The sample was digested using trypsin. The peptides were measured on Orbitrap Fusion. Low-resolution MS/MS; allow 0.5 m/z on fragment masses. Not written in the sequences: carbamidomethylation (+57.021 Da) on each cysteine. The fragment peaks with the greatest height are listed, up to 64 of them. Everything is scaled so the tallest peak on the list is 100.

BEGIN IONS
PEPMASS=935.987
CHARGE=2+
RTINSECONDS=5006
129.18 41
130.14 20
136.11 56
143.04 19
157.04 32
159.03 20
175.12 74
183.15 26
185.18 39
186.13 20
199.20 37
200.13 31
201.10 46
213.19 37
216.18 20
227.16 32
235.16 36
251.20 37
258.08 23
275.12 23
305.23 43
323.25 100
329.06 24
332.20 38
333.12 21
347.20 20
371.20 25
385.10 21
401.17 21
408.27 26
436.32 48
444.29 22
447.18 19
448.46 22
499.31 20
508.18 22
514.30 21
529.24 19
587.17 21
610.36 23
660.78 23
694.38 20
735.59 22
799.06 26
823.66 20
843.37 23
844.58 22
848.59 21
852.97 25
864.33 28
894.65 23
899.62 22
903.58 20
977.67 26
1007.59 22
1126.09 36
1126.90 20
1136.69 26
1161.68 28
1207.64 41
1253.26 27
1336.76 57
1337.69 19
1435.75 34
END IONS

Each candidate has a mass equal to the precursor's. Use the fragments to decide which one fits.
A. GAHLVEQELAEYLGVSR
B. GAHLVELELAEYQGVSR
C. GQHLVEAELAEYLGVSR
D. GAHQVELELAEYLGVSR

Option C. Matching the b and y ions to the spectrum gives 11 for A, 3 for B, 17 for C and 11 for D.

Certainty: very high
Fragment assignments: immonium Y = 136.11, y1+ = 175.12, b2+ = 186.13, b3-H2O+ = 305.23, b3+ = 323.25, y4-NH3+ = 401.17, a4+ = 408.27, b4+ = 436.32, y5-NH3+ = 514.30, y6+ = 694.38, b8+ = 864.33, y8+ = 894.65, b9+ = 977.67, y9+ = 1007.59, y10+ = 1136.69, y11+ = 1207.64, y12+ = 1336.76, y12+ 13C = 1337.69, y13+ = 1435.75